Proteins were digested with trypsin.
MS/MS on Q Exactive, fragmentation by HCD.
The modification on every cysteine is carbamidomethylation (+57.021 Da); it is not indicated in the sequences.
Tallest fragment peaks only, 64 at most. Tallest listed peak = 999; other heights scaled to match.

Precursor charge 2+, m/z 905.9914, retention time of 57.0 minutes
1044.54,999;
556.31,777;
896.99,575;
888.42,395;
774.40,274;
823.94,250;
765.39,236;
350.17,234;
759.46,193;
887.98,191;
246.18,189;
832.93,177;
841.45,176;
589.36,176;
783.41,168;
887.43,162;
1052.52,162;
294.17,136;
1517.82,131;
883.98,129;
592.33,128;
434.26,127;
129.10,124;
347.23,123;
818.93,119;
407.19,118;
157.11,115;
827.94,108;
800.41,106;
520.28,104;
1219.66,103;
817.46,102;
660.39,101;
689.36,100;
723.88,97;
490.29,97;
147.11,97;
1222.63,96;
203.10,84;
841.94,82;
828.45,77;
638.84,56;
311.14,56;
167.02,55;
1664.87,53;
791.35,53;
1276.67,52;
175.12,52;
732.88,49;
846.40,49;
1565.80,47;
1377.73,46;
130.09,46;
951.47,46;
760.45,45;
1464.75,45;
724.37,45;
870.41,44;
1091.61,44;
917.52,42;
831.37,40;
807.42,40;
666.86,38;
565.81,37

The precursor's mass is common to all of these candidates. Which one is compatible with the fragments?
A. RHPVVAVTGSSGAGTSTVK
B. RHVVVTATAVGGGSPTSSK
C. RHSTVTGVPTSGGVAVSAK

A
Totals of matched b and y ions: 29 for A, 6 for B and 6 for C.

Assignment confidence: firm
Assigned peaks: {"147.11": "y1", "246.18": "y2", "347.23": "y3", "434.26": "y4", "592.33": "y6", "807.42": "y9", "951.47": "y11", "1052.52": "y12", "1222.63": "y14", "1517.82": "y17", "827.94": "y18^2", "294.17": "b2", "490.29": "b4", "589.36": "b5", "660.39": "b6", "759.46": "b7", "917.52": "b9", "1091.61": "b11", "1219.66": "b13", "1276.67": "b14", "638.84": "b14^2", "1377.73": "b15", "689.36": "b15^2", "1464.75": "b16", "732.88": "b16^2", "1565.80": "b17", "783.41": "b17^2", "1664.87": "b18", "832.93": "b18^2", "129.10": "y1-H2O", "130.09": "y1-NH3", "818.93": "y18-H2O^2", "565.81": "b12-H2O^2", "723.88": "b16-H2O^2", "724.37": "b16-NH3^2", "774.40": "b17-H2O^2", "823.94": "b18-H2O^2", "896.99": "parent-H2O^2"}